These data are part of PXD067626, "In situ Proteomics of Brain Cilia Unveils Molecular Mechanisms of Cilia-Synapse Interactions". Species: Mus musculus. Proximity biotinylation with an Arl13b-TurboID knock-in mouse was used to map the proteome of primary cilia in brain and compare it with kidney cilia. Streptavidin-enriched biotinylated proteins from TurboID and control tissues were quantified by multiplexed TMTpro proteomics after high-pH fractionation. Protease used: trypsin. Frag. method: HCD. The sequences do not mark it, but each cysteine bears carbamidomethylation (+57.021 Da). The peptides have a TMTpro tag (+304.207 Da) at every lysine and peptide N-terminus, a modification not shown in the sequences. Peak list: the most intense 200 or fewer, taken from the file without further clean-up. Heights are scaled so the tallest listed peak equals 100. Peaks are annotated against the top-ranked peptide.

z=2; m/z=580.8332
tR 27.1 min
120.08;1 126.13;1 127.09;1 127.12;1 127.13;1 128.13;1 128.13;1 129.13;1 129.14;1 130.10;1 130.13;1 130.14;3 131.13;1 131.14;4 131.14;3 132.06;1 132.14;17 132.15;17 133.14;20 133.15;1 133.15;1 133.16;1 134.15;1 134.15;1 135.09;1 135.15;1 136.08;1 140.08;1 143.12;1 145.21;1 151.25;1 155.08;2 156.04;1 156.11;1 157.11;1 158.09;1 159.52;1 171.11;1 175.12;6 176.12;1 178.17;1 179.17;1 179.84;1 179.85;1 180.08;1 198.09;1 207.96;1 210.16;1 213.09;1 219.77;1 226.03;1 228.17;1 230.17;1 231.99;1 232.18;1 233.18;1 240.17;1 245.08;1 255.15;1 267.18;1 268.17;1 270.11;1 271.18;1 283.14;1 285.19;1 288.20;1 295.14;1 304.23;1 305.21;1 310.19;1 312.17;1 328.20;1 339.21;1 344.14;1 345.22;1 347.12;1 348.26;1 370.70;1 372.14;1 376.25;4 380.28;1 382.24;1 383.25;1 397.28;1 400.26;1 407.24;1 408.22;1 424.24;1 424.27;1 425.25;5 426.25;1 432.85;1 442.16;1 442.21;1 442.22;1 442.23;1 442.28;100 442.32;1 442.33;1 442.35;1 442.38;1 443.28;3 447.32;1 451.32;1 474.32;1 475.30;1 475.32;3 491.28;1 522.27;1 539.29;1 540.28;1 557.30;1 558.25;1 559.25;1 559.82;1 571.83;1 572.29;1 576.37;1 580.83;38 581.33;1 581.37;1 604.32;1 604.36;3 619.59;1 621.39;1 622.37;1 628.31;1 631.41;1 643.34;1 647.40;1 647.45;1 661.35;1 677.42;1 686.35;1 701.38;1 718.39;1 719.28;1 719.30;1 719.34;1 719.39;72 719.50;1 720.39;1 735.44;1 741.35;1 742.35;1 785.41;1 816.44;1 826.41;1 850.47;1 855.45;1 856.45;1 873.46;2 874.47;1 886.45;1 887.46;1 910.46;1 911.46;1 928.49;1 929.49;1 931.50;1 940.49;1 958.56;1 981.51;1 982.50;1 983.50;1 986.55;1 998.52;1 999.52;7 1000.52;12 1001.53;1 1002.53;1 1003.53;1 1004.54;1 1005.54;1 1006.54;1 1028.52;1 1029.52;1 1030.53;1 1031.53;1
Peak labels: 175.12 y1 +R | 288.20 y2 +I | 345.22 y3 +G | 442.28 y4 +P | 557.30 y5 +D | 686.35 y6 +E | 785.41 y7 +V | 376.25 b1 +A | 475.32 b2 +V | 604.36 b3 +E | 719.39 b4 +D | 816.44 b5 +P | 873.46 b6 +G | 986.55 b7 +I | 157.11 y1-H2O | 158.09 y1-NH3 | 271.18 y2-NH3 | 328.20 y3-NH3 | 424.27 y4-H2O | 425.25 y4-NH3 | 539.29 y5-H2O | 540.28 y5-NH3 | 701.38 b4-H2O | 855.45 b6-H2O | 348.26 a1 | 447.32 a2 | 576.37 a3 | 958.56 a7 | 571.83 precursor-H2O++ | 580.83 precursor++ | 127.09 int. PG-CO | 143.12 int. GI-CO | 155.08 int. PG | 171.11 int. GI | 213.09 int. DP | 245.08 int. ED | 268.17 int. PGI | 270.11 int. DPG | 344.14 int. VED | 305.21 intact tag | 126.13 reporter | 127.12 reporter | 127.13 reporter | 128.13 reporter | 128.13 reporter | 129.13 reporter | 129.14 reporter | 130.13 reporter | 130.14 reporter | 131.13 reporter | 131.14 reporter | 131.14 reporter | 132.14 reporter | 132.15 reporter | 133.14 reporter | 133.15 reporter | 133.15 reporter | 133.16 reporter | 134.15 reporter | 134.15 reporter | 135.15 reporter | 176.12 y1 iso1 | 426.25 y4-NH3 iso1 | 581.33 precursor++ iso1 | 720.39 b4 iso1 | 874.47 b6 iso1
Putative peptide: AVEDPGIR, probability 99%
PTMs: only the fixed ones; Calculated monoisotopic mass: 1159.6522 Da; Source protein: Stalled ribosome sensor GCN1 (Gcn1, E9PVA8); Taxon: Mus musculus; Order not fixed by the main ion series: none